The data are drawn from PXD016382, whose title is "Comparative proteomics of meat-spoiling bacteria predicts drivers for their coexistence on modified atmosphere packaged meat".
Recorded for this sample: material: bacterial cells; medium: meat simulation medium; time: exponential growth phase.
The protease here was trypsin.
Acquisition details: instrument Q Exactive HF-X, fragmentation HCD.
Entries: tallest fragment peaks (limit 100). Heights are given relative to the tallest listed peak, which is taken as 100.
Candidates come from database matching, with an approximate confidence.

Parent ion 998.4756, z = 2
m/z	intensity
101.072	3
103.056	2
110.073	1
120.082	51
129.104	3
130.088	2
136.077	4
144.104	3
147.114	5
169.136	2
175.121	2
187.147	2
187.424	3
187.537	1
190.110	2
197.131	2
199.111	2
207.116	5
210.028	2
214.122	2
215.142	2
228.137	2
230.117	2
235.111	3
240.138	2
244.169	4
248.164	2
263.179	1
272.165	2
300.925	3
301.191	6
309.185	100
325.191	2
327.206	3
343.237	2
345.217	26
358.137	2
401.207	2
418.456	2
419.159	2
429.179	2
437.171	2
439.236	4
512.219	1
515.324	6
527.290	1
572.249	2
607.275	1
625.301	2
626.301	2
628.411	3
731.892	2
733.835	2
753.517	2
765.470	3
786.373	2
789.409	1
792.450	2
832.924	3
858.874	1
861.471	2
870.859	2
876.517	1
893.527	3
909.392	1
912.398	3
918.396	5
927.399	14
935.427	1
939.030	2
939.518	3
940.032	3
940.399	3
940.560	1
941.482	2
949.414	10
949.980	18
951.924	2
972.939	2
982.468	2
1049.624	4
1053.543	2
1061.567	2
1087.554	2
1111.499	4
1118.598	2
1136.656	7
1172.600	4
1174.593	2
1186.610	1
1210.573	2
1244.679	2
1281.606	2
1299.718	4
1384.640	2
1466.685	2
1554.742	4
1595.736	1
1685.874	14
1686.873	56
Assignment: [Carbamidomethyl]-TLEEGQAVEFEVETSDR
Confidence: 0.35
Labelled peaks: y1 at 175.121, y5 at 607.275, y8 at 982.468, y9 at 1111.499, y10 at 1210.573, y11 at 1281.606, y13 at 1466.685, y14 at 1595.736, b2 at 272.165, b3 at 401.207, b7 at 786.373, a2 at 244.169, imm Q at 101.072, imm F at 120.082